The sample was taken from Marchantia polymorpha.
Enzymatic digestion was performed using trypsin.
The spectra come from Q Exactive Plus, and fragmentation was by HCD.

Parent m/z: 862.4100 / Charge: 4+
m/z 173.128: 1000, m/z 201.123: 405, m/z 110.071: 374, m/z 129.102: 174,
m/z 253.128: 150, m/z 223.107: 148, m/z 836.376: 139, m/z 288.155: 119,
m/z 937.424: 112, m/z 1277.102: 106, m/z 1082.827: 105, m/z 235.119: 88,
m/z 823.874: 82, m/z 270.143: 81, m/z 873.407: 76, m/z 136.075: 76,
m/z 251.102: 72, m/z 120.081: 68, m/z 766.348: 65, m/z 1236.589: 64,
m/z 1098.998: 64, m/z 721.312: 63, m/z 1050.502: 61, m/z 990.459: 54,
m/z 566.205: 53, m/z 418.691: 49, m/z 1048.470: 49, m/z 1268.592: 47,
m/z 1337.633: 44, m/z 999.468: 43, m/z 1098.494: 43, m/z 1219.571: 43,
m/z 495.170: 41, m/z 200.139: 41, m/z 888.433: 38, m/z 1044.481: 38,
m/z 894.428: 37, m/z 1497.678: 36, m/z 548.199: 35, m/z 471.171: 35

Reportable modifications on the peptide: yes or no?
Yes, report deamidation on N17.

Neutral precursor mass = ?
3445.611 Da, where the mass equals 4 times (m/z − 1.00728).

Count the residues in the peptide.
30 residues in total.

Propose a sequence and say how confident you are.
SLSYEDAKPFLTDSFVN[Deamidated]GHTWITPEDEIHP, strong, 95%

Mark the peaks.
| m/z | ion |
|---|---|
| 253.128 | y2 |
| 836.376 | y7 |
| 418.691 | y7(2+) |
| 937.424 | y8 |
| 1050.502 | y9 |
| 1236.589 | y10 |
| 1337.633 | y11 |
| 823.874 | y14(2+) |
| 873.407 | y15(2+) |
| 990.459 | y17(2+) |
| 1098.494 | y19(2+) |
| 1277.102 | y22(2+) |
| 999.468 | y26(3+) |
| 1082.827 | y28(3+) |
| 201.123 | b2 |
| 288.155 | b3 |
| 235.119 | y2-18 |
| 721.312 | y6-18 |
| 1219.571 | y21-18(2+) |
| 1268.592 | y22-17(2+) |
| 270.143 | b3-18 |
| 173.128 | a2 |
| 200.139 | internal AK |
| 223.107 | internal SY-28 |
| 251.102 | internal SY |
| 471.171 | internal PEDE |
| 495.170 | internal SYED |
| 110.071 | immonium H |
| 120.081 | immonium F |
| 136.075 | immonium Y |
| 1098.998 | y19(2+) isotope |